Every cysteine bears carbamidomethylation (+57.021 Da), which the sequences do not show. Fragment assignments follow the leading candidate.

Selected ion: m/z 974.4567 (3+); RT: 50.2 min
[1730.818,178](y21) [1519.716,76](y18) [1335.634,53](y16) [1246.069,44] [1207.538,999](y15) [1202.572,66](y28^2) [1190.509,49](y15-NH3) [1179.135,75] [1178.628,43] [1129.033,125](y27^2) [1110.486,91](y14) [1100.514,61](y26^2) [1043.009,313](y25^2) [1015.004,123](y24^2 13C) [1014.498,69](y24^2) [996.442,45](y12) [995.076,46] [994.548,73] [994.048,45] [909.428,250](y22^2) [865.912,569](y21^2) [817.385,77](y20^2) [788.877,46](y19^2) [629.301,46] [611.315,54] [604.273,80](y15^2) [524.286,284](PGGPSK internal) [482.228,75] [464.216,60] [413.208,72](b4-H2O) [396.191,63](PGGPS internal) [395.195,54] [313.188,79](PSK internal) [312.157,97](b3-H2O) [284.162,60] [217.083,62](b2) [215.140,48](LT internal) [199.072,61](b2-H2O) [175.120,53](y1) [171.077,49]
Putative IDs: {"ESLTSFGN(+0.98)GPLSPGGPSKPGGGGGGSGSSSTSR": "very strong"}
Mods: deamidation on N8
Elemental formula: C119H189N37O49
Bond coverage: 16 of 32
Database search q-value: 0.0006
Protein: Inositol 1,4,5-trisphosphate receptor (ITPR1, A0A6J2CFP8)
Stretches of unproven order: E1-S2, L3-S5, P10-L11, P16-S17, G22-S32

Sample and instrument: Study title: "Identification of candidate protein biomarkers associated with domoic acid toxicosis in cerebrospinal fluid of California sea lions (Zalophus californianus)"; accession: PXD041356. In terms of species, the sample is from Zalophus californianus. Sample details: material: cerebrospinal fluid; setting: stranded animals in rehabilitation, collected post-mortem. The protease used was trypsin. Spectra were acquired on Orbitrap Fusion Lumos.